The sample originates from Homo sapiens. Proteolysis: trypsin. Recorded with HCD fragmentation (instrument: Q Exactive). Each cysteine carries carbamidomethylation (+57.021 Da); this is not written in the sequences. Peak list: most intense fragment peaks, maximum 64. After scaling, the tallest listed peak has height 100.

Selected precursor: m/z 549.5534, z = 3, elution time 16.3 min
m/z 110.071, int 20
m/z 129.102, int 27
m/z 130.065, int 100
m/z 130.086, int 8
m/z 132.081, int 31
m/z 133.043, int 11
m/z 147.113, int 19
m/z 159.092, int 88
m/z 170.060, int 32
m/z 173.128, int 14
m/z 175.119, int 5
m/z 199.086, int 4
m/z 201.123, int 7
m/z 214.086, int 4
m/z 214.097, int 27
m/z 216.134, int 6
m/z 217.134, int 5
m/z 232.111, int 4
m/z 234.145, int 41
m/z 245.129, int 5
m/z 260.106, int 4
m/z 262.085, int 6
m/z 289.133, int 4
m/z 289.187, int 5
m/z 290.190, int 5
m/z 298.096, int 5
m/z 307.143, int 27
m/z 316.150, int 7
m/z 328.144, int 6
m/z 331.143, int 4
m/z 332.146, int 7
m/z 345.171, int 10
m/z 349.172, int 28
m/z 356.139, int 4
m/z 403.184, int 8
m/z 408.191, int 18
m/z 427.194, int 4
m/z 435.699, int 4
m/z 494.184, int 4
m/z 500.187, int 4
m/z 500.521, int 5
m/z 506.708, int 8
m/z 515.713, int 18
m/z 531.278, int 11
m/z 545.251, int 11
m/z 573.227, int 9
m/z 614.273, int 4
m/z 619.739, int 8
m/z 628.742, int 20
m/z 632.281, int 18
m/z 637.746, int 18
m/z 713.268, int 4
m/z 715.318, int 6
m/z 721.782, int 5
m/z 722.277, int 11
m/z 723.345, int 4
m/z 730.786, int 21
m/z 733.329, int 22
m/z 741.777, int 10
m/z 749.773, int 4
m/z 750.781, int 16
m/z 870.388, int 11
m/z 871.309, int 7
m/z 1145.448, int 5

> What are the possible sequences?
WWEDCHTSHTCK [almost certain, 99%]

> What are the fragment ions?
110.071 immonium H | 129.102 y1-H2O | 130.086 y1-NH3 | 133.043 immonium C(cam) | 147.113 y1 | 159.092 immonium W | 262.085 internal-TC | 289.133 y2-H2O | 298.096 internal-CH | 307.143 y2 | 345.171 a2 | 408.191 y3 | 427.194 internal-TSHT | 435.699 y7++ | 506.708 y8-H2O++ | 515.713 y8++ | 545.251 y4 | 573.227 y9++ | 614.273 y5-H2O | 628.742 y10-H2O++ | 632.281 y5 | 637.746 y10++ | 715.318 y6-H2O | 721.782 y11-H2O++ | 722.277 y11-NH3++ | 730.786 y11++ | 733.329 y6 | 870.388 y7 | 1145.448 y9

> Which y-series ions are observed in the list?
y1, y2, y3, y4, y5, y6, y7, y8, y9, y10 and y11.

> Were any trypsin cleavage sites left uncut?
Count: 0.

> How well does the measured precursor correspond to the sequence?
Computed m/z 549.5540, giving -1.1 ppm error.